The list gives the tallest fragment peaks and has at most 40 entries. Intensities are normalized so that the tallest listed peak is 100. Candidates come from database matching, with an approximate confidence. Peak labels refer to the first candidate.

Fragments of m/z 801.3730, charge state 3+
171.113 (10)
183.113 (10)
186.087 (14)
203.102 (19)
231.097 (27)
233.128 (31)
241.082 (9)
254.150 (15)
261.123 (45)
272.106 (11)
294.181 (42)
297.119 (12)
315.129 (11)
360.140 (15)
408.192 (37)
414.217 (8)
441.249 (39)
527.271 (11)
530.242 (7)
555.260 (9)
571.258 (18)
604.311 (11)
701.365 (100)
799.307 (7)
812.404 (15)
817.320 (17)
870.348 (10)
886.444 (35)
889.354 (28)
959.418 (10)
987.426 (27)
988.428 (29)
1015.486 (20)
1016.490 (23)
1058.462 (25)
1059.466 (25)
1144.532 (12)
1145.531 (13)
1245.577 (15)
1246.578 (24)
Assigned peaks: 294.181: y2, 441.249: y3, 604.311: y4, 701.365: y5, 886.444: y7, 1015.486: y8, 1144.532: y9, 1245.577: y10, 272.106: b2, 571.258: b5, 817.320: b7, 987.426: b9, 1058.462: b10, 812.404: y6-NH3, 799.307: b7-H2O, 870.348: b8-H2O, 171.113: int(GL), 186.087: int(GQ), 203.102: int(TE-CO), 231.097: int(TE), 233.128: int(PY-CO), 261.123: int(PY), 297.119: int(EGQ-H2O), 315.129: int(EGQ), 360.140: int(TEE), 408.192: int(PYF), 555.260: int(PYFF), 988.428: b9 M+1, 1016.490: y8 M+1, 1059.466: b10 M+1, 1145.531: y9 M+1
Ranking:
1. C(pyrocam)KGLEMDAVAVTEEGQPYFFK (confidence 70%)
2. something else (confidence 30%)

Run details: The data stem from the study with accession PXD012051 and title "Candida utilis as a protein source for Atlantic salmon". This one is from Salmo salar. Recorded for this sample: material: blood plasma. Protein cleavage by trypsin. Measured on Q Exactive.